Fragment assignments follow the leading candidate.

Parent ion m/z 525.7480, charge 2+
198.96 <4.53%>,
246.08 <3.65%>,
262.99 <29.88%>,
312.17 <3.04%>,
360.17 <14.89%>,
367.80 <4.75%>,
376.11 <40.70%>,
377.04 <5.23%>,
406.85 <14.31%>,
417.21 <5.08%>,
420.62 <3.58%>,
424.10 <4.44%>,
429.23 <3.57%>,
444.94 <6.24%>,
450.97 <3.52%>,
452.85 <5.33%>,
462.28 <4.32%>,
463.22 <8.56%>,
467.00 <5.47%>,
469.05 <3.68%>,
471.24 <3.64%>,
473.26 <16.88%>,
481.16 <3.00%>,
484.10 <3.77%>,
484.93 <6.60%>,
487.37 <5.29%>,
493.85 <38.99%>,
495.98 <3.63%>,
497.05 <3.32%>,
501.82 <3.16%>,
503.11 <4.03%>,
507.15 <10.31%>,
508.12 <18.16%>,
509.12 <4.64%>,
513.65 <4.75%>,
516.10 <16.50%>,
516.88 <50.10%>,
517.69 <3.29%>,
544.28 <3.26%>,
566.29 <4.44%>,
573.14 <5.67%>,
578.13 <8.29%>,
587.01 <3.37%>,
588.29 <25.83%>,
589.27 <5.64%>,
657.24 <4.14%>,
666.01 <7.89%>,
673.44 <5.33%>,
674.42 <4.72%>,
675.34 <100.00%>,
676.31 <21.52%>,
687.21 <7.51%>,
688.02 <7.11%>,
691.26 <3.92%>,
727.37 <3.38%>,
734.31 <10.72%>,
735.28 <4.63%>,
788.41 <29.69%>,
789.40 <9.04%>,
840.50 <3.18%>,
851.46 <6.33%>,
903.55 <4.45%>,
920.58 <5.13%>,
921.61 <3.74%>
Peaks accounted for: y2 +AR (246.08), y3 +N (360.17), y4 +I (473.26), y5 +D (588.29), y6 +S (675.34), y7 +L (788.41), b2 +M[Oxidation]D (262.99), b3 +L (376.11), b4 +S (463.22), b5 +D (578.13), b6 +I (691.26), y6-H2O (657.24), precursor-H2O^2 (516.88), b3 M+1 (377.04), y5 M+1 (589.27), y6 M+1 (676.31), y7 M+1 (789.40)
Top hit: M[Oxidation]DLSDINAR, 99%
Mods: oxidation on M1; Chemical formula: C41H71N13O17S; Monoisotopic mass: 1049.4812 Da; Precursor error: +0.3 ppm; Stretches of unproven order: M1-D2, A8-R9

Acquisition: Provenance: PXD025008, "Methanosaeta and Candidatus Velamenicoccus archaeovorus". Protease for the digest: trypsin. The mass spectrometer used was LTQ Orbitrap Velos, with CID as the fragmentation method. Fragment m/z values are accurate only to about 0.5.